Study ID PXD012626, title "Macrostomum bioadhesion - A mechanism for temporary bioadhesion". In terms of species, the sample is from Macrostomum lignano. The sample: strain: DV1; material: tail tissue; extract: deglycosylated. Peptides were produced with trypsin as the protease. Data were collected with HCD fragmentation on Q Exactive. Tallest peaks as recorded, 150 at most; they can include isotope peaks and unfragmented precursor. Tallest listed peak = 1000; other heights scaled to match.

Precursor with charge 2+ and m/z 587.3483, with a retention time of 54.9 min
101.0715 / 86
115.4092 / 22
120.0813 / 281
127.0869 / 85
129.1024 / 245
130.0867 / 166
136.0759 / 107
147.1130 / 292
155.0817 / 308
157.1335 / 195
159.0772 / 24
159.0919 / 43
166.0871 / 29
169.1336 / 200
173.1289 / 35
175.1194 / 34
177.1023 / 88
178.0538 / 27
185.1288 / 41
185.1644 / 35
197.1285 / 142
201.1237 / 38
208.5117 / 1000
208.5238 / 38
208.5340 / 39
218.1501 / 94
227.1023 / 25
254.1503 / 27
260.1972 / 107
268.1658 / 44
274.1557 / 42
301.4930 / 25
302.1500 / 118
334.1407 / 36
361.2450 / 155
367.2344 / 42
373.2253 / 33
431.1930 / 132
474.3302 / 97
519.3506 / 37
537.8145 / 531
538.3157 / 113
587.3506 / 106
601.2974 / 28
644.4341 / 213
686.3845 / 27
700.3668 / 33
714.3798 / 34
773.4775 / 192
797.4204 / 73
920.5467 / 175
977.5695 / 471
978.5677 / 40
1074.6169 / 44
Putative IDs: {"VPGFEGLLTLK": "very strong, 99%"}
PTMs: none
Chemical formula: C56H92N12O15
Monoisotopic mass: 1172.6805 Da
Matched intensity: 65%
Order not fixed by the main ion series: G6-L7
Fragment assignments:
immonium F 120.0813
int PG-CO 127.0869
y1-H2O 129.1024
y1-NH3 130.0867
y1 147.1130
int PG 155.0817
a2 169.1336
b2 197.1285
b3 254.1503
y2 260.1972
int PGF 302.1500
int GFE 334.1407
y3 361.2450
int PGFE 431.1930
y4 474.3302
y10²⁺ 537.8145
y10²⁺ 13C 538.3157
p²⁺ 587.3506
int PGFEGL 601.2974
y6 644.4341
b7 700.3668
y7 773.4775
y8 920.5467
y9 977.5695
y9 13C 978.5677
y10 1074.6169